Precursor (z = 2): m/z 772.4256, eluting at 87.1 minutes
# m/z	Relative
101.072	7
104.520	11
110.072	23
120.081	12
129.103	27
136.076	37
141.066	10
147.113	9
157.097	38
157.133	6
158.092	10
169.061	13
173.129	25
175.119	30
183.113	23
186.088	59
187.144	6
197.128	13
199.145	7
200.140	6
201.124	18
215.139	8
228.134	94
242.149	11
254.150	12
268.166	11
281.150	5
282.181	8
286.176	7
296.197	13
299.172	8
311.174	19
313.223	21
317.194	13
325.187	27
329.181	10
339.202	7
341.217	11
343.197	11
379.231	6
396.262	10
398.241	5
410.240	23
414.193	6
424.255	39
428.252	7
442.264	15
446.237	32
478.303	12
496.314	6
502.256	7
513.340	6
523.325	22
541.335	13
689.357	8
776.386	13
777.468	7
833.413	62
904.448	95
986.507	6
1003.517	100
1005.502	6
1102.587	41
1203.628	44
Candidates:
#1 VGALTVVAGSKDEAAR - 0.99
Modified residues: none; Calculated monoisotopic mass: 1542.8366 Da; Matched intensity: 69%; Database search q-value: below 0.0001; Species: Bordetella bronchiseptica
Identified fragments:
* 129.103 = a2
* 157.097 = b2
* 158.092 = y1-17
* 173.129 = int. TV-28
* 175.119 = y1
* 183.113 = int. TV-18
* 187.144 = int. LT-28
* 197.128 = int. LT-18
* 199.145 = int. VV
* 200.140 = a3
* 201.124 = int. TV
* 215.139 = int. LT
* 228.134 = b3
* 242.149 = int. GAL
* 268.166 = int. ALT-18
* 286.176 = int. ALT
* 313.223 = a4
* 317.194 = y3
* 341.217 = b4
* 343.197 = int. GALT
* 424.255 = b5-18
* 442.264 = b5
* 446.237 = y4
* 513.340 = a6
* 523.325 = b6-18
* 541.335 = b6
* 689.357 = y6
* 776.386 = y7
* 833.413 = y8
* 904.448 = y9
* 1003.517 = y10
* 1102.587 = y11
* 1203.628 = y12

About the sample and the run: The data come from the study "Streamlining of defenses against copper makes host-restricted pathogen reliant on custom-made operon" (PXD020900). Sampled organism(s): Bordetella bronchiseptica. Recorded for this sample: material: cells; medium: Stainer-Scholte medium. Proteolytic enzyme: trypsin. The mass spectrometer used for acquisition was Q Exactive.